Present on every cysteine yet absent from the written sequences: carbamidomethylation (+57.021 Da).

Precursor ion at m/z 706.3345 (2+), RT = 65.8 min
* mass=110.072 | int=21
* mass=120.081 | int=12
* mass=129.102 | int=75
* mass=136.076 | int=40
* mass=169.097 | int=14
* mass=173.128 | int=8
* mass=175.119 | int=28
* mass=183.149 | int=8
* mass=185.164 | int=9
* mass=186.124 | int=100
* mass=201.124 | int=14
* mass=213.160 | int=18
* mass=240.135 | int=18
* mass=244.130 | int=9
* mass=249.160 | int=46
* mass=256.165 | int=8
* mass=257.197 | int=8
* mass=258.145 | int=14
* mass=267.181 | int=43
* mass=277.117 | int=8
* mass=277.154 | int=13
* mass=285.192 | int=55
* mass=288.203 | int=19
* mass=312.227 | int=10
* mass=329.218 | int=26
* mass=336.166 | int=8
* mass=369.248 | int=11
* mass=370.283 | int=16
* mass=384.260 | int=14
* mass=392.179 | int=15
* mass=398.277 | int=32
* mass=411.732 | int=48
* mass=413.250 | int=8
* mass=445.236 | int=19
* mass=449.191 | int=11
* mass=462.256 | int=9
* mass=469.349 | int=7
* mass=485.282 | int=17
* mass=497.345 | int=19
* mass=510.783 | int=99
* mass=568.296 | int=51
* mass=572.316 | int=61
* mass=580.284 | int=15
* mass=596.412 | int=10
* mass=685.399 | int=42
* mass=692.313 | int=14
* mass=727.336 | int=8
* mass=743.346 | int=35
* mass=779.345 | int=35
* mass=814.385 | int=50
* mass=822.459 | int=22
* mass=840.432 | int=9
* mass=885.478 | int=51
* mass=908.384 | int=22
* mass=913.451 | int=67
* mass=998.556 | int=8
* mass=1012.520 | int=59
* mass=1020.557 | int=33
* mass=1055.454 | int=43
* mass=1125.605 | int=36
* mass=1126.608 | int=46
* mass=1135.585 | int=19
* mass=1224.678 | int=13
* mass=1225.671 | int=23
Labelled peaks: 175.119 = y1 +R; 449.191 = y4 +GGC; 692.313 = y7 +GSV; 779.345 = y8 +S; 908.384 = y9 +E; 1055.454 = y10 +F; 201.124 = b2 +IS; 258.145 = b3 +G; 240.135 = b3-H2O; 173.128 = a2; 120.081 = imm. F
Proposed peptide: ISGVFESGSVGGCR
Confidence: probable, 90%
Mods: only the fixed ones | Molecular formula: C58H94N18O21S | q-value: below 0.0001 | Protein: phosphoethanolamine N-methyltransferase (NEMVEDRAFT_v1g245654, A7SJF3) | Position in protein: 258-271 | Organism: Nematostella vectensis
Likely co-fragmented peptide: YIDPTHISPNVR, 2+, precursor 706.37. Ions: 277.154 = b2; 392.179 = b3; 485.282 = y4; 572.316 = y5; 685.399 = y6; 727.336 = b6; 822.459 = y7; 1020.557 = y9; 1135.585 = y10

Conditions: The sample was taken from Nematostella vectensis. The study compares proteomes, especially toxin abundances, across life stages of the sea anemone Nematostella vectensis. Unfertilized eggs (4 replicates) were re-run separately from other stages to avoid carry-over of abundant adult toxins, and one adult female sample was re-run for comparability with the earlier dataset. Protein cleavage by trypsin. Acquired on Q Exactive with HCD.